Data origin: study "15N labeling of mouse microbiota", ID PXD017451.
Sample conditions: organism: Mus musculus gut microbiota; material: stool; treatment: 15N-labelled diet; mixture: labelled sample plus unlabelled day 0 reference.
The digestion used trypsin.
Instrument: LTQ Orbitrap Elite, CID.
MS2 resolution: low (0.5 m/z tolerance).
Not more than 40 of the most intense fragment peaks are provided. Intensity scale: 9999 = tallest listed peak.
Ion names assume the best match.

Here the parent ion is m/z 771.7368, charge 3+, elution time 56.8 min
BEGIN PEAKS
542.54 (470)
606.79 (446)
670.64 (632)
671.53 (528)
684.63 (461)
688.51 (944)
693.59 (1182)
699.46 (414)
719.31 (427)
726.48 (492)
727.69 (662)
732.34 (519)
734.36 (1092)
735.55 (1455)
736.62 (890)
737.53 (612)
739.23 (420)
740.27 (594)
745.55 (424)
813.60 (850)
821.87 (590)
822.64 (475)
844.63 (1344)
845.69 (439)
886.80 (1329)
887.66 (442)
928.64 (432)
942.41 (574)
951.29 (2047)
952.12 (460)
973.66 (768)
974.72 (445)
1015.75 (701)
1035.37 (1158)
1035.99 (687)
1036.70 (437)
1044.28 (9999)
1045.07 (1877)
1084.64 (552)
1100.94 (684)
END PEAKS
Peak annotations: 688.51 y6 | 844.63 y8 | 973.66 y9 | 693.59 y12^2 | 886.80 y15^2 | 951.29 y16^2 | 1015.75 y17^2 | 1044.28 y18^2 | 734.36 y19^3 | 928.64 b8 | 735.55 b12^2 | 813.60 b14^2 | 845.69 y8 isotope | 974.72 y9 isotope
Leading candidate: LLGEEEEQRQQEGVIVELSK
Reliability: near certain
PTMs: none
Molecular formula: C98H165N27O37
Monoisotopic mass: 2312.1860 Da
Precursor error: +1.1 ppm
Intensity explained: 59%
Bond coverage: 9 of 19
Neutral mass: 2312.189 Da
Cleavage: one end was not made by the enzyme
Stretches of unproven order: E6-Q8, R9-Q11, G13-V14, I15-K20